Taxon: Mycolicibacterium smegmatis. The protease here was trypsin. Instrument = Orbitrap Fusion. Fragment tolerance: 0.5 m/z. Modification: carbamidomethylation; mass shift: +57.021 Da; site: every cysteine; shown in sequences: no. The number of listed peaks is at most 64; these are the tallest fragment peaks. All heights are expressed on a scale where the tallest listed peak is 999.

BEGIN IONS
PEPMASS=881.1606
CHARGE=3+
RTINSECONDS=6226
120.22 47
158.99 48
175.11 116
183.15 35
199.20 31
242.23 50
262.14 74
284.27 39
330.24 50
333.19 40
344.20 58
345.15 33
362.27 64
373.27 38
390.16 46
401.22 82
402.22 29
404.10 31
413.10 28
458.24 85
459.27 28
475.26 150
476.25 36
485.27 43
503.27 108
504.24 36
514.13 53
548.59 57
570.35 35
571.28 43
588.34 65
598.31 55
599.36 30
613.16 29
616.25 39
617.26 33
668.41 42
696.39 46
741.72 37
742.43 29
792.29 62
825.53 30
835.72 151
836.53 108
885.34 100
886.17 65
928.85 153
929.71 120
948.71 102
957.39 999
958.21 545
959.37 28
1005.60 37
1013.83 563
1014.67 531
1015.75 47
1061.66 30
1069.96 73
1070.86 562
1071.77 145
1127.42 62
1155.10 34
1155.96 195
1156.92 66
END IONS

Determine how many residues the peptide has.
27 residues long.

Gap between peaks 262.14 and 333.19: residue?
The gap comes to 71.05. The residue that fits is alanine (A), residue mass 71.04.

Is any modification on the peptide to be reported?
No, there is none to report.

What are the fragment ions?
y1: 175.11
y3: 373.27
y5: 571.28
y6: 668.41
y14^2: 741.72
y16^2: 835.72
y17^2: 885.34
y18^2: 928.85
y19^2: 957.39
y20^2: 1013.83
y23^2: 1155.10
b3: 262.14
b4: 333.19
b5: 390.16
b6: 503.27
b7: 616.25
b6-H2O: 485.27
b7-H2O: 598.31
a6: 475.26
imm. F: 120.22
b6 13C: 504.24

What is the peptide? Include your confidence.
GGFAGLLLGSVSTSVAEAAERPVVVVR [99%]

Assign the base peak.
The peak at m/z 957.39 is assigned to y19^2, which represents the last 19 residues (GSVSTSVAEAAERPVVVVR), charge 2+.

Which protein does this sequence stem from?
UspA domain protein (MSMEI_3854, I7G3Z3), residues 269 to 295; it is shared, with other genes numbering 1.

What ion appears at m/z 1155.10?
It is y23^2 at m/z 1155.10: the last 23 residues (GLLLGSVSTSVAEAAERPVVVVR), charge 2+.

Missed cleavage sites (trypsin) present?
Zero.